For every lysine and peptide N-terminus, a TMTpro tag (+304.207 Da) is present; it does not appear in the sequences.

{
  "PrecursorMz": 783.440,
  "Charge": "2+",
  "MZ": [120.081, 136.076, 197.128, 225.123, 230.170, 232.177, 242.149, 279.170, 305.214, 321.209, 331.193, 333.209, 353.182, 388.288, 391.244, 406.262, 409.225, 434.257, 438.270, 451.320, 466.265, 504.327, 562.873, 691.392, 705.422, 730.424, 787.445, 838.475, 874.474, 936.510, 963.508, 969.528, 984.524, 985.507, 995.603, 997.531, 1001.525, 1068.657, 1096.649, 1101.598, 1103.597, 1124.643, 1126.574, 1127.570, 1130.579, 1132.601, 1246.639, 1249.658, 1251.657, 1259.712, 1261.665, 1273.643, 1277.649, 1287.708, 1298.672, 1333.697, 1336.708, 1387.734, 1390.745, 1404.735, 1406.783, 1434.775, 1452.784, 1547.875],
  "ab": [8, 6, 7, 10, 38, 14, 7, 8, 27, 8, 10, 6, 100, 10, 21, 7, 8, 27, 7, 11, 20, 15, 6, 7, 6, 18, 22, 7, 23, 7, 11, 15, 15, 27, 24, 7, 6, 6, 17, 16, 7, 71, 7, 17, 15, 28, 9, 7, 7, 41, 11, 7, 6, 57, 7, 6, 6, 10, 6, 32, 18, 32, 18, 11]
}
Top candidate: EKEEYFI
Confidence: very likely
Chemical formula: C61[13C]14H114N10[15N]4O21
Intensity explained: 33%
What each peak is: 1124.643 b4 | 1287.708 b5 | 1259.712 a5 | 1434.775 b6 | 305.214 intact tag | 434.257 b1 | 995.603 b3 | 1406.783 a6 | 1096.649 a4 | 120.081 imm. F | 279.170 y2 | 406.262 a1 | 691.392 internal KEE | 136.076 imm. Y

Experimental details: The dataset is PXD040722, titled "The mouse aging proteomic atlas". The biological source of the sample is Mus musculus. Conditions of this sample: strain: C57BL/6J; genotype: wild type; mixed in run: ages 6, 15, 24 and 30 months. Proteins were digested with trypsin. Spectra were acquired on Orbitrap Fusion Lumos.